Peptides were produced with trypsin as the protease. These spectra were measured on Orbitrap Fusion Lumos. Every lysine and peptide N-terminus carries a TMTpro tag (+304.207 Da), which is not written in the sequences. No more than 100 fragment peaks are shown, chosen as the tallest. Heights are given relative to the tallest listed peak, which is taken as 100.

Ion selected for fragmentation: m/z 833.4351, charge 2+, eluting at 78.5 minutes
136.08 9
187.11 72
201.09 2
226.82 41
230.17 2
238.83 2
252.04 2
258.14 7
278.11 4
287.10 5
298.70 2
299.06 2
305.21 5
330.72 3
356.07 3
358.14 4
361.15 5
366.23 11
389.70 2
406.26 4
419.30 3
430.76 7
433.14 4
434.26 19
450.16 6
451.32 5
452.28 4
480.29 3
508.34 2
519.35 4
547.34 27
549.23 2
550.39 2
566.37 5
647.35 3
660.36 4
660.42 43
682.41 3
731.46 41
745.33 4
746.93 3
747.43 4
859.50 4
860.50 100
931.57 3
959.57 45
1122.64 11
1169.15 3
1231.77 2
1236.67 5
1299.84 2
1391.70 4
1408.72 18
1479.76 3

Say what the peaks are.
- y(2), 187.11
- y(3), 258.14
- b(1), 434.26
- b(2), 547.34
- b(3), 660.42
- b(4), 731.46
- b(5), 860.50
- b(6), 959.57
- b(7), 1122.64
- b(8), 1236.67
- b(10), 1408.72
- b(11), 1479.76
- b(10)-NH3, 1391.70
- a(1), 406.26
- a(2), 519.35
- a(6), 931.57
- internal AE, 201.09
- internal YN, 278.11
- internal NGD, 287.10
- internal NGDA, 358.14
- internal YNGD, 450.16
- imm Y, 136.08
- tag ion, 305.21

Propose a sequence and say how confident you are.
{"EILAEVYNGDAPA": "confident, 99%"}

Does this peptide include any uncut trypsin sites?
None present.

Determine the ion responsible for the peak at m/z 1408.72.
m/z: 1408.72 | Ion: b(10) | Description: the first 10 residues (EILAEVYNGD), charge 1+

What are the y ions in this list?
y2 and y3.